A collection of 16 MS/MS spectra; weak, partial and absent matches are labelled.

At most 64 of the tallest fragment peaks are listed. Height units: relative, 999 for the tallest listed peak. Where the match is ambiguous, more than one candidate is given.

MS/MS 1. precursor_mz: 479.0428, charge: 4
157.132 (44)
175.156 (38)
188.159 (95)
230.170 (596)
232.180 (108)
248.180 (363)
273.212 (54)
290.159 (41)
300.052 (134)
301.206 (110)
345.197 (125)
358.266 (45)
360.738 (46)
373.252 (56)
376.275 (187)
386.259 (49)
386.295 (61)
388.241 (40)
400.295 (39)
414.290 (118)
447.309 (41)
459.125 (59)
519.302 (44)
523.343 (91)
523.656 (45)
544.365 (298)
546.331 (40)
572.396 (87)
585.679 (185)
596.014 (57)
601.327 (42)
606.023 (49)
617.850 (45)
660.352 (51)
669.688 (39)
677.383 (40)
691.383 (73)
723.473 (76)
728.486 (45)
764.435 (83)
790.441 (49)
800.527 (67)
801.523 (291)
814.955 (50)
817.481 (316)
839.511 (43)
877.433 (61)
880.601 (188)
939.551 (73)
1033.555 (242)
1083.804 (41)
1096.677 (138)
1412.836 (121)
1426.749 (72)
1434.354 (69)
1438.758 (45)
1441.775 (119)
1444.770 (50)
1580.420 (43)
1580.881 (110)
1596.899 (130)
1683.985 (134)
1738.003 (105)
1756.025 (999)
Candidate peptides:
* (tmt)-DK(tmt)DTDK(tmt)FK(tmt): 85%
Mass error: -1.0 ppm
Bonds covered: 5 of 7
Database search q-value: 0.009
Peaks accounted for: {"tag ion": 230.170, "b1": 345.197, "y1-18": 358.266, "y1": 376.275, "y2": 523.343, "y7^3+": 523.656, "b3": 817.481, "y3": 880.601, "b5": 1033.555, "y5": 1096.677}

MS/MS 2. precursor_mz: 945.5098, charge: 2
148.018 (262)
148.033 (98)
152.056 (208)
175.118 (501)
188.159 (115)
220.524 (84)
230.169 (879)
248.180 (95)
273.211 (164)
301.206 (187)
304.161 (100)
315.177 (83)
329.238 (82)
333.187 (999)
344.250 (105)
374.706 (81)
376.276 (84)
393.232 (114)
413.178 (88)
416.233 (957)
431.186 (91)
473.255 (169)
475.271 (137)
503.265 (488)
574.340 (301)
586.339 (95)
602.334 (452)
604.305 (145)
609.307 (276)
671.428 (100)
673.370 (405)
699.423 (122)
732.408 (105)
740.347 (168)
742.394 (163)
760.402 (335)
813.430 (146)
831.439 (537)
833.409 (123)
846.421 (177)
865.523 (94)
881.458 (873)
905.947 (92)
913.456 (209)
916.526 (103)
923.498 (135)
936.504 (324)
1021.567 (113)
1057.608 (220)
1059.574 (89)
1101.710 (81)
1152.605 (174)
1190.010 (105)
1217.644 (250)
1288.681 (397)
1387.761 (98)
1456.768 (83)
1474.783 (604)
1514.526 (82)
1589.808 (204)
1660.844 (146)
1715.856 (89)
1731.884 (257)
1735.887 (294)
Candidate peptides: not identified

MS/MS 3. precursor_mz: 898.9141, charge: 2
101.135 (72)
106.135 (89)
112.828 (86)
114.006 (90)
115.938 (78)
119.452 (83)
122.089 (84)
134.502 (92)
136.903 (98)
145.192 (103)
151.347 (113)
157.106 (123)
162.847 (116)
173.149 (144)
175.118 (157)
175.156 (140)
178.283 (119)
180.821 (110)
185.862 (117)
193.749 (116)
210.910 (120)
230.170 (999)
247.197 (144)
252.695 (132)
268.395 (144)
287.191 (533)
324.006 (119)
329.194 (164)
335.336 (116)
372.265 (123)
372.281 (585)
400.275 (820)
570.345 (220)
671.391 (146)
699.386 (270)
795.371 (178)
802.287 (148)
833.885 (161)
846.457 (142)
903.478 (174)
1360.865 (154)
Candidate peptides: unassigned

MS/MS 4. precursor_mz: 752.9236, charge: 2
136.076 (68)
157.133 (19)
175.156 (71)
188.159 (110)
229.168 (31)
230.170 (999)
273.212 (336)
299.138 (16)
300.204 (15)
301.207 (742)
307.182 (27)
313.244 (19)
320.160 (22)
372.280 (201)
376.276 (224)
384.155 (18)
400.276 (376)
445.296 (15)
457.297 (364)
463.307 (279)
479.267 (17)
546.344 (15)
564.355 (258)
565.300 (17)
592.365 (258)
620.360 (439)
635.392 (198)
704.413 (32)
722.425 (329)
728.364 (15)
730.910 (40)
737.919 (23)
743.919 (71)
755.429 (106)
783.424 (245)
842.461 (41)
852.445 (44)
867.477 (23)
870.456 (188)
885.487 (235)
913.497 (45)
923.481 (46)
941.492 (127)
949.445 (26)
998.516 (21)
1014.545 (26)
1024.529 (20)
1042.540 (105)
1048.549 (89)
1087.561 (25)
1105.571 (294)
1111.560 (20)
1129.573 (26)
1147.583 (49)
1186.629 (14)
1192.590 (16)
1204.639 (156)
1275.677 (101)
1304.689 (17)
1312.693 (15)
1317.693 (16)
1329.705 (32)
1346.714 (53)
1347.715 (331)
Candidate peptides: no peptide assigned

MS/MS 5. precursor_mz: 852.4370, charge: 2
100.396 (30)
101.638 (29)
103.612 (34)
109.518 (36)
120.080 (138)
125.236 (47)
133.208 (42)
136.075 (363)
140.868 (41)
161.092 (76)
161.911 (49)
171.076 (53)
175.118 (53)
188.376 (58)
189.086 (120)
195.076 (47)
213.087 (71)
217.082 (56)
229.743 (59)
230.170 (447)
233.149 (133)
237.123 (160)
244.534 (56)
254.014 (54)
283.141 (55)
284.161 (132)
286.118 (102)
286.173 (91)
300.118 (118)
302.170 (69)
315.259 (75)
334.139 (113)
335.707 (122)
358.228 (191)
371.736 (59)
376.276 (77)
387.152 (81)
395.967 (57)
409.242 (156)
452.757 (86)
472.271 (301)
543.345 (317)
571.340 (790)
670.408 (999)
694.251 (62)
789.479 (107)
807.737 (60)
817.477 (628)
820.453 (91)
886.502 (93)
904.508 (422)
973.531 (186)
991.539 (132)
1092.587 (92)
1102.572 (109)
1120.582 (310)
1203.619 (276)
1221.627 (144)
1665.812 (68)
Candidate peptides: unidentified

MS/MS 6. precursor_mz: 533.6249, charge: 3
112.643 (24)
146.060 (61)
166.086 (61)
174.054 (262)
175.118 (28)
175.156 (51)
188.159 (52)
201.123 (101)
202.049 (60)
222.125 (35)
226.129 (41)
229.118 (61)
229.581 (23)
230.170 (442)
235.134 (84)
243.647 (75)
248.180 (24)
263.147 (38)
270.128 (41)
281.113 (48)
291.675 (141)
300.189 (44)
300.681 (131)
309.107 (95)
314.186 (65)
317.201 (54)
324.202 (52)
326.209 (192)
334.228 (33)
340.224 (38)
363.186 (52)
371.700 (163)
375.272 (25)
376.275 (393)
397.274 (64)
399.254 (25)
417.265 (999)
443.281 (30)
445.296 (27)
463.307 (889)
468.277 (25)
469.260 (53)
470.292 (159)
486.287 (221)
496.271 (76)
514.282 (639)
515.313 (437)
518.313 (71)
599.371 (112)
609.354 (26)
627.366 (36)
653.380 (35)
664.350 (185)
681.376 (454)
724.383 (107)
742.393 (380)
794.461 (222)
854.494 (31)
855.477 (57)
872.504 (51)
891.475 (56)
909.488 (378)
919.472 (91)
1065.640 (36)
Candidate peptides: no confident match

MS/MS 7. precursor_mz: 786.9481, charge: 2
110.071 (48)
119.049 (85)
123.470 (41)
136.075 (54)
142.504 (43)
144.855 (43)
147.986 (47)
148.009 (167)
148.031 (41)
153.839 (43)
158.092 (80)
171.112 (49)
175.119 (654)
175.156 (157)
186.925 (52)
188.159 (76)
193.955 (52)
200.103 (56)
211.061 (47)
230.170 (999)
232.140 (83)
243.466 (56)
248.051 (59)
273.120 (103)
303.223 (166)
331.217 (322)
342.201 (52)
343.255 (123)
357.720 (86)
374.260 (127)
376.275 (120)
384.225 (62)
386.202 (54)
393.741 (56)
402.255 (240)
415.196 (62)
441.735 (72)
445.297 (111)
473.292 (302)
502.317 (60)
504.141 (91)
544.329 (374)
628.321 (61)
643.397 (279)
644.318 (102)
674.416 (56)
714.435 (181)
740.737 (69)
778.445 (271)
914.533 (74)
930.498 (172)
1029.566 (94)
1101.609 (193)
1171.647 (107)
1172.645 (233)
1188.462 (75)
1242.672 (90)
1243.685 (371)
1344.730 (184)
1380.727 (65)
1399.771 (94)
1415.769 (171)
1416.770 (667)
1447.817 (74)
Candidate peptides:
* (tmt)-TAAAVAAQSGILDR: 90%
Mass error: -1.1 ppm
Bonds covered: 7 of 13
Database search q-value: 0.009
Peaks accounted for: {"y1-17": 158.092, "internal-AV": 171.112, "y1": 175.119, "internal-AQ": 200.103, "tag ion": 230.170, "y2-17": 273.120, "a1": 303.223, "b1": 331.217, "internal-ILD": 342.201, "a2": 374.260, "y3-17": 386.202, "b2": 402.255, "a3": 445.297, "b3": 473.292, "b4": 544.329, "b5": 643.397, "b6": 714.435, "y9": 930.498, "y10": 1029.566, "y12": 1171.647, "y13": 1242.672}

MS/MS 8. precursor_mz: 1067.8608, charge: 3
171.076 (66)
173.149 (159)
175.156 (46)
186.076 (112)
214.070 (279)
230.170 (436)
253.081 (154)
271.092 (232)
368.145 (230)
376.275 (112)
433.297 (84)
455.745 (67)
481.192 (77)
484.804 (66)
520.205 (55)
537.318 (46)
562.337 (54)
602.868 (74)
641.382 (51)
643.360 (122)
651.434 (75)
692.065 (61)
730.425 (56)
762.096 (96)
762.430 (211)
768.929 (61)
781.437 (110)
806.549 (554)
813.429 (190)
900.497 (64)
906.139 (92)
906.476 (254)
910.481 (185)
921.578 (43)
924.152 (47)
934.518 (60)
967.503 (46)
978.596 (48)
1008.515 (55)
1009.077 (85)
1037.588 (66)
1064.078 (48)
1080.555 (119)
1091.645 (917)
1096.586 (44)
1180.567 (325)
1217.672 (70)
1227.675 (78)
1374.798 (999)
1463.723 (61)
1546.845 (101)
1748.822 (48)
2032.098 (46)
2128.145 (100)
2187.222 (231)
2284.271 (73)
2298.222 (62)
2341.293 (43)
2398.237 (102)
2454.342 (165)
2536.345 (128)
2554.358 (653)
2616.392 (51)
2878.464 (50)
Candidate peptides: unassigned

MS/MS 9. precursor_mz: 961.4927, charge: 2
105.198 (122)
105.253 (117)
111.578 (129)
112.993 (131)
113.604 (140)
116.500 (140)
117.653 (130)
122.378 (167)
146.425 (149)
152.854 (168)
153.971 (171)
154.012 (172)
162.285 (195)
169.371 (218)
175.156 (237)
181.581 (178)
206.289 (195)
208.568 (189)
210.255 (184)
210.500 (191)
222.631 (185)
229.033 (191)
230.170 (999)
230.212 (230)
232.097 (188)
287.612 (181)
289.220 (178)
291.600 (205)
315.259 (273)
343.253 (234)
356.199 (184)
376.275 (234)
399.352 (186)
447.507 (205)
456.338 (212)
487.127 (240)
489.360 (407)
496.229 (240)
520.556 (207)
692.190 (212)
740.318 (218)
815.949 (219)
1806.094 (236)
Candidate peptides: unidentified

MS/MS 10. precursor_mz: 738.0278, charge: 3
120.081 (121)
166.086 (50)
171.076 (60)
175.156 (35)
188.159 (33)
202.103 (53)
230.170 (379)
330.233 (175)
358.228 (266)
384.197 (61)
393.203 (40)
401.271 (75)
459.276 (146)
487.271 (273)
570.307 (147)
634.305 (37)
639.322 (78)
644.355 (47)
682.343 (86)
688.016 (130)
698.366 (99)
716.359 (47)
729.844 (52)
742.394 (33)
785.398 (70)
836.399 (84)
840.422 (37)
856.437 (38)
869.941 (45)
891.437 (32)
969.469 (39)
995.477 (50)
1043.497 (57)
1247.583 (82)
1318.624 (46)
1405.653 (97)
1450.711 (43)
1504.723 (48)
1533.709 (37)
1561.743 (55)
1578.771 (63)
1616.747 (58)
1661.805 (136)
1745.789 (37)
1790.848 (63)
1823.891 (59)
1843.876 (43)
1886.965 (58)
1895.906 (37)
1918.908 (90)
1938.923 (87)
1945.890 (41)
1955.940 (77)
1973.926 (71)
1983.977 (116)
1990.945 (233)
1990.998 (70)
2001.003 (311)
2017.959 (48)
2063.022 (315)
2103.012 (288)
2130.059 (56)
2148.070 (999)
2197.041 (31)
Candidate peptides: no reliable match

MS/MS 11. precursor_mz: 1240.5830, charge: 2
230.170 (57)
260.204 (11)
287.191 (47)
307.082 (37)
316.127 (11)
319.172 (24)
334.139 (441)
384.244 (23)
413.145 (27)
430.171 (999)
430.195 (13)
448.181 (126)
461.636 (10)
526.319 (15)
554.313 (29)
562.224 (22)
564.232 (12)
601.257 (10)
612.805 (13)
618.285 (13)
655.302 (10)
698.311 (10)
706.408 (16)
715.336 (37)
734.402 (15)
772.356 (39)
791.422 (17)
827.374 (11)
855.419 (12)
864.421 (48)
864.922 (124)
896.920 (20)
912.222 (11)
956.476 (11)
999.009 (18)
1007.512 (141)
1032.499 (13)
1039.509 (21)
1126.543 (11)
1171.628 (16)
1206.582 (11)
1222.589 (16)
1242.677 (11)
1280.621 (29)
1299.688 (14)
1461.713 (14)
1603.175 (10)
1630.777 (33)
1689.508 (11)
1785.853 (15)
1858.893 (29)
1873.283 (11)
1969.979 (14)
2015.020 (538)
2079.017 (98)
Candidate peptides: no peptide assigned

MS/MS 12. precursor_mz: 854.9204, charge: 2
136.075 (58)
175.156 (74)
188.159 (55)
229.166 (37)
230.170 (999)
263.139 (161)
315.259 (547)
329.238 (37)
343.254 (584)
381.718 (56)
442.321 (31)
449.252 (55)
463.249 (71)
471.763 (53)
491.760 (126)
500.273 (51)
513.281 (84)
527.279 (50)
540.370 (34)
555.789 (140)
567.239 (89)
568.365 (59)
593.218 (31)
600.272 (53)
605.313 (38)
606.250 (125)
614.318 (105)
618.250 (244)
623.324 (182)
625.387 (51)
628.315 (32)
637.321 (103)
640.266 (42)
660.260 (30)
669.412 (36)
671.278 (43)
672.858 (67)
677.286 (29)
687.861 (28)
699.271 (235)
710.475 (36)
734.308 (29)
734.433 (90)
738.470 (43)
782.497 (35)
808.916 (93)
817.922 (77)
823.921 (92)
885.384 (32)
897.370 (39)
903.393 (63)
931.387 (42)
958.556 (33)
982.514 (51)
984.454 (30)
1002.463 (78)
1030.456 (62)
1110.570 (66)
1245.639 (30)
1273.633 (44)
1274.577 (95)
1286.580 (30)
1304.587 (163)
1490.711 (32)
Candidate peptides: unknown

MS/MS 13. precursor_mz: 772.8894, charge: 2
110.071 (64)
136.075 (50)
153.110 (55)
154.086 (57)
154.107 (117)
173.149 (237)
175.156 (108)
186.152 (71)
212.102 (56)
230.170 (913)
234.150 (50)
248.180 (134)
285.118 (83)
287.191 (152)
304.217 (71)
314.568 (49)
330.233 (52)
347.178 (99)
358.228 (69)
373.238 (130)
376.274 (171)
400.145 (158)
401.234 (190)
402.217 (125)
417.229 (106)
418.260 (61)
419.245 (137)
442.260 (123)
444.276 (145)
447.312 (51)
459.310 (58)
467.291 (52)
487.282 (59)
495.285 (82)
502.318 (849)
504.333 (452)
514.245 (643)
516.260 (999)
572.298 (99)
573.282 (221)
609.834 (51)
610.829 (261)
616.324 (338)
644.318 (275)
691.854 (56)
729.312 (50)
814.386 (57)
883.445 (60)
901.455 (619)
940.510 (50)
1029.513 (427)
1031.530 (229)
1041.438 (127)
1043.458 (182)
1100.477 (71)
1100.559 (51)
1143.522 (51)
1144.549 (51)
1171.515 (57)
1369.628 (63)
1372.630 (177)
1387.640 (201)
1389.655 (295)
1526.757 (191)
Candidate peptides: unidentified

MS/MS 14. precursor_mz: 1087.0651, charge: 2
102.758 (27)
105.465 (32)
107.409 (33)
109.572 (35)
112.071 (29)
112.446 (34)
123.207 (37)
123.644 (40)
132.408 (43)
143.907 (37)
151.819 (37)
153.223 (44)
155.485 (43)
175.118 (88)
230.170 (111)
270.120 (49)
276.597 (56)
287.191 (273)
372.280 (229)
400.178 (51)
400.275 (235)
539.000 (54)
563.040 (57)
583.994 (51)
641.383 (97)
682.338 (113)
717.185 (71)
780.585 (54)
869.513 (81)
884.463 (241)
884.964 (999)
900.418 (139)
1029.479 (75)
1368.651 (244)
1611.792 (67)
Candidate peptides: none found

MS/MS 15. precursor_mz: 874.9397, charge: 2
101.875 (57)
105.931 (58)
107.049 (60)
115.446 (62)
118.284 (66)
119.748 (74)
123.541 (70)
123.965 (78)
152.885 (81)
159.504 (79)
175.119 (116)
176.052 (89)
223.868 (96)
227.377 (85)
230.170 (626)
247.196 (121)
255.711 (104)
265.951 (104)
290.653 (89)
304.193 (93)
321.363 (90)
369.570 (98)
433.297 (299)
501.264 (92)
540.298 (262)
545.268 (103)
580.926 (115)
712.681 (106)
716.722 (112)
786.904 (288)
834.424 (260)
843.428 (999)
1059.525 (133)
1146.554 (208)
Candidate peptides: no confident match

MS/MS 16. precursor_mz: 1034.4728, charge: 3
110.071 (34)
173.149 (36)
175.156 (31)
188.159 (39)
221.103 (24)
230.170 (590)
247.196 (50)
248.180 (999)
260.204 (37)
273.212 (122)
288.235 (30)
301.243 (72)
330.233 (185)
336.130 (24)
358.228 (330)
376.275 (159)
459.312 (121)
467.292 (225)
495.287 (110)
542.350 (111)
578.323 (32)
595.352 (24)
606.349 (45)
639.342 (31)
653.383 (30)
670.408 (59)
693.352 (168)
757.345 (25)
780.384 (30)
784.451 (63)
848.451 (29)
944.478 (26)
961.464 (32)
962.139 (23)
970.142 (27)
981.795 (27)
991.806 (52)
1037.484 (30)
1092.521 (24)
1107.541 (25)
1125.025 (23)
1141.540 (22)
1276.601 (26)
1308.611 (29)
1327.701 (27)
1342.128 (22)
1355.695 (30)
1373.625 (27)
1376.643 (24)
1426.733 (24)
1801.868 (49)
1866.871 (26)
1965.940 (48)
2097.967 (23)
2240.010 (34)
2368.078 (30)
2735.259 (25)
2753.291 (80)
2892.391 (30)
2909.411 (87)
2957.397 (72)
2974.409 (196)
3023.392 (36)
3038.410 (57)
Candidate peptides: no reliable match

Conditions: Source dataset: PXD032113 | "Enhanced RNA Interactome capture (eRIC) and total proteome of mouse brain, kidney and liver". Species: Mus musculus. Organ cryosections UV-crosslinked (254 nm) or not, lysed, poly(A) RNPs captured on LNA2.T beads and RNase-eluted; SP3 digestion, TMT10plex labelling, high-pH fractionation; nano-LC C18 on Orbitrap Fusion Lumos, positive DDA. The digestion used trypsin. For these measurements the instrument was Orbitrap Fusion Lumos.